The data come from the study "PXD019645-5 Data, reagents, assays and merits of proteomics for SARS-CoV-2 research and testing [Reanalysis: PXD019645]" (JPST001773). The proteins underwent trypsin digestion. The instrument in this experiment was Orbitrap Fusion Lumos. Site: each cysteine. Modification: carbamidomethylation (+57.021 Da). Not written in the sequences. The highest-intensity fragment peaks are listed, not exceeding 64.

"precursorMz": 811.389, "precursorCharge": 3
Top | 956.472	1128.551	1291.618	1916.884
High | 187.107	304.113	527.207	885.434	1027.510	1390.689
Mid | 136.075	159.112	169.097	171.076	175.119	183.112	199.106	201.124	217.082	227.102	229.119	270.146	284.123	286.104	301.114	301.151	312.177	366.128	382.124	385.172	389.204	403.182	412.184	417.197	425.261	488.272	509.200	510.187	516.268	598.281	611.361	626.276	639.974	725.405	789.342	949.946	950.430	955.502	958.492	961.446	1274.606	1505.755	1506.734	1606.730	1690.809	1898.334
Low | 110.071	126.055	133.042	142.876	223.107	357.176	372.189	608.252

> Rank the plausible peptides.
{"VSTDLPEGQDVYTAACNSVIHR": 0.99}

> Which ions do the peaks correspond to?
immonium H at 110.071, immonium C(cam) at 133.042, immonium Y at 136.075, a2 at 159.112, b2-H2O at 169.097, y1 at 175.119, b2 at 187.107, int PE-CO at 199.106, int DL-CO at 201.124, int TD at 217.082, int PE at 227.102, int DL at 229.119, b3-H2O at 270.146, int PEG at 284.123, int STD-H2O at 286.104, int GQD at 301.114, int NSV at 301.151, int STD at 304.113, y2 at 312.177, b4-H2O at 385.172, b4 at 403.182, int PEGQ at 412.184, int STDL at 417.197, y3 at 425.261, a5 at 488.272, b5 at 516.268, int PEGQD at 527.207, y5 at 611.361, int PEGQDV at 626.276, y6 at 725.405, y7 at 885.434, y17-H2O²⁺ at 949.946, y17-NH3²⁺ at 950.430, y8 at 956.472, y9 at 1027.510, y10 at 1128.551, y11 at 1291.618, y12 at 1390.689, y15 at 1690.809, y17 at 1916.884

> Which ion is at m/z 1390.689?
That peak, m/z 1390.689, is y12: the last 12 residues (VYTAACNSVIHR), charge 1+.

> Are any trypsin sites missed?
No missed cleavages.

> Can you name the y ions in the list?
y1, y2, y3, y5, y6, y7, y8, y9, y10, y11, y12, y15 and y17.

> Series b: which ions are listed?
b2, b4 and b5.